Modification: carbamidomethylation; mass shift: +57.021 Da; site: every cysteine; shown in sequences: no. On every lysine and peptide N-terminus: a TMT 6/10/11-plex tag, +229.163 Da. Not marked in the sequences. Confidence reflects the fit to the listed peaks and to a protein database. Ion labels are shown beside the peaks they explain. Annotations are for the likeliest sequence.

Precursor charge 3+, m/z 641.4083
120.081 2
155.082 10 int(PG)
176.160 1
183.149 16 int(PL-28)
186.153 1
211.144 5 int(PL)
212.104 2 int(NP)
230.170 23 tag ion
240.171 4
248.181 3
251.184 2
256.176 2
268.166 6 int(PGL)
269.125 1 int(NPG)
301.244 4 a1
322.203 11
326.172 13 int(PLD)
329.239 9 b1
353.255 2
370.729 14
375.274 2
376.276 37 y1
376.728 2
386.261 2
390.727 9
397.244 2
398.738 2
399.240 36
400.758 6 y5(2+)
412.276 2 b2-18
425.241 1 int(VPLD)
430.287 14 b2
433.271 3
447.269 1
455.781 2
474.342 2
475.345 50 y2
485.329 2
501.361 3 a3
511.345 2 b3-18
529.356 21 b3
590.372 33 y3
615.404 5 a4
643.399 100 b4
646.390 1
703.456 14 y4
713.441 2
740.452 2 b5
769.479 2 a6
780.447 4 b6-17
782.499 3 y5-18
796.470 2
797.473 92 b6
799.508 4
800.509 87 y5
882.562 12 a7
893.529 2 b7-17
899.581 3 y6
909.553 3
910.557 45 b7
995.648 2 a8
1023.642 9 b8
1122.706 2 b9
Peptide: VTVNPGLLVPLDVK, probability 0.99
PTMs: only the fixed ones | Monoisotopic mass: 1921.2018 Da | Precursor mass error: +0.7 ppm | Bonds covered: 13 of 13 | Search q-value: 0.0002 | Order not shown by the fragments: none

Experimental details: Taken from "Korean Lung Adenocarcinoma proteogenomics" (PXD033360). The biological source of the sample is Homo sapiens. Experimental condition: material: lung tissue; clinical group: never-smoker lung adenocarcinoma without EGFR or ALK alteration; extract: tryptic peptides, high-pH reversed-phase fraction, global proteome; fraction: 21. Proteolytic enzyme: trypsin. Fragmentation: HCD; instrument: Q Exactive.